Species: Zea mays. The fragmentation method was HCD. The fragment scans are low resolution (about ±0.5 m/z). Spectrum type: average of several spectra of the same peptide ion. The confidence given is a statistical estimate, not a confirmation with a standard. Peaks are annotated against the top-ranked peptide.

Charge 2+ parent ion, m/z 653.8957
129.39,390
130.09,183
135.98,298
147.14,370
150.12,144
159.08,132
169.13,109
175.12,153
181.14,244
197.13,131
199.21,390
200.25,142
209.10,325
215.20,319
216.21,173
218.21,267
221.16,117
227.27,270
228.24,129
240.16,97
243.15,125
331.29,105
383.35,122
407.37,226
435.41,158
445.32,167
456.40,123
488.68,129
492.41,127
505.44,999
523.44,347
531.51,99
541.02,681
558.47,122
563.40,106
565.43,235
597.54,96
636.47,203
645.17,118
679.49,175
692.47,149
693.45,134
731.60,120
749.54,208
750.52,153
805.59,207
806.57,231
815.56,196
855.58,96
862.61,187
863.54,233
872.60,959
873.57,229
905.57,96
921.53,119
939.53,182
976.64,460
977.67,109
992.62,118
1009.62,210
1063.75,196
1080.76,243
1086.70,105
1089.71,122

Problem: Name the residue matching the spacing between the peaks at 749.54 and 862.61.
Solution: It works out to 113.07, which fits leucine or isoleucine (L/I) (residue mass 113.08).

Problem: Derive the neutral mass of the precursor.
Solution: Result 1305.777 Da; calc: (m/z − 1.00728) × 2.

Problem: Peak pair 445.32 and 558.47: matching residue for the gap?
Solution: The gap comes to 113.15. The residue that fits is leucine or isoleucine (L/I), residue mass 113.08.

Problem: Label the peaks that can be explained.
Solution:
m/z 147.14: y(1)+ +K
m/z 218.21: y(2)+ +A
m/z 331.29: y(3)+ +L
m/z 445.32: y(4)+ +N
m/z 558.47: y(5)+ +L
m/z 815.56: y(8)+ +GSL
m/z 872.60: y(9)+ +G
m/z 1009.62: y(10)+ +H
m/z 505.44: y(10)++
m/z 1080.76: y(11)+ +A
m/z 541.02: y(11)++
m/z 597.54: y(12)++ +I
m/z 227.27: b(2)+ +LI
m/z 435.41: b(4)+ +AH
m/z 492.41: b(5)+ +G
m/z 636.47: b(7)+ +GS
m/z 749.54: b(8)+ +L
m/z 862.61: b(9)+ +L
m/z 976.64: b(10)+ +N
m/z 1089.71: b(11)+ +L
m/z 855.58: y(9)-NH3+
m/z 992.62: y(10)-NH3+
m/z 199.21: a(2)+
m/z 407.37: a(4)+
m/z 645.17: precursor-H2O++
m/z 873.57: y(9)+ iso1
m/z 977.67: b(10)+ iso1

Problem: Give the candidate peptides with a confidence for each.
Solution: LIAHGGSLLNLAK (99%)